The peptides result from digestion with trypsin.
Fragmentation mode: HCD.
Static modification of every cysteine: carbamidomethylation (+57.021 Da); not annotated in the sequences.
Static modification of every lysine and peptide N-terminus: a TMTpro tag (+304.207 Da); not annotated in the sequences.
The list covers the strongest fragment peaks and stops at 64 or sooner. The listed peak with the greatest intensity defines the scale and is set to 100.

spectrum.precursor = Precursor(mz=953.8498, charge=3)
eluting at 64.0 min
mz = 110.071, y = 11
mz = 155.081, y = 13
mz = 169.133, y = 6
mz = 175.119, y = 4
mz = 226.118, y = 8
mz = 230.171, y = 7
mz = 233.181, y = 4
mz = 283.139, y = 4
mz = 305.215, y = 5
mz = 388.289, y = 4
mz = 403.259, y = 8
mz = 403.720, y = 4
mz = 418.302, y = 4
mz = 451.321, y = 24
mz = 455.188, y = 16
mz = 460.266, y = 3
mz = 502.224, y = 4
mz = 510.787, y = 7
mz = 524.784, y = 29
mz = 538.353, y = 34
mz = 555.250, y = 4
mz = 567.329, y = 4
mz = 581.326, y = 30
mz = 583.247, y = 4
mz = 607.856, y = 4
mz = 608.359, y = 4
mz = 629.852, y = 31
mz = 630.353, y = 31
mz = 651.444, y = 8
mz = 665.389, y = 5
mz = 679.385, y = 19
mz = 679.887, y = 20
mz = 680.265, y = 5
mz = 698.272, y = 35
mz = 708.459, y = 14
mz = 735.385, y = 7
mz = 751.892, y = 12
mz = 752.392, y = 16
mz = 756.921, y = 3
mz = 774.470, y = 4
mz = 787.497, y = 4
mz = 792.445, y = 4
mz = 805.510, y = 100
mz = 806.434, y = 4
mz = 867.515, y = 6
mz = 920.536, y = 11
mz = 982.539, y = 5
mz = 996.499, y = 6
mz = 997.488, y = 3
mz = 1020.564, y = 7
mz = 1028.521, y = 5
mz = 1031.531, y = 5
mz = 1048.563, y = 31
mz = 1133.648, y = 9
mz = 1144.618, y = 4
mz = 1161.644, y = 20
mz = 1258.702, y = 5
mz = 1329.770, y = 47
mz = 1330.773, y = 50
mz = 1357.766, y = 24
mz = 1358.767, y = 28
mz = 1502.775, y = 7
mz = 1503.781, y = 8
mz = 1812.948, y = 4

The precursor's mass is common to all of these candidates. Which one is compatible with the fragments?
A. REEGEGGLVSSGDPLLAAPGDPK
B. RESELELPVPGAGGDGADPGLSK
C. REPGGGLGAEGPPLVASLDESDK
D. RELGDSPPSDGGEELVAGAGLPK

B fits best. Matched b and y ions by option: 1 for A, 19 for B, 1 for C and 1 for D.

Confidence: 0.99
Ions assigned: {"451.321": "y_1", "538.353": "y_2", "708.459": "y_4", "805.510": "y_5", "403.259": "y_5^2", "920.536": "y_6", "1502.775": "y_14", "751.892": "y_14^2", "806.434": "b_4", "403.720": "b_4^2", "460.266": "b_5^2", "1048.563": "b_6", "524.784": "b_6^2", "1161.644": "b_7", "581.326": "b_7^2", "1258.702": "b_8", "629.852": "b_8^2", "1357.766": "b_9", "679.385": "b_9^2", "787.497": "y_5-H2O", "1031.531": "b_6-NH3", "1144.618": "b_7-NH3", "1020.564": "a_6", "1133.648": "a_7", "1329.770": "a_9", "155.081": "PG internal", "226.118": "PGA internal", "283.139": "PGAG internal", "455.188": "PGAGGD internal", "305.215": "cleaved tag", "630.353": "b_8^2 iso1", "679.887": "b_9^2 iso1", "752.392": "y_14^2 iso1", "1330.773": "a_9 iso1", "1358.767": "b_9 iso1", "1503.781": "y_14 iso1"}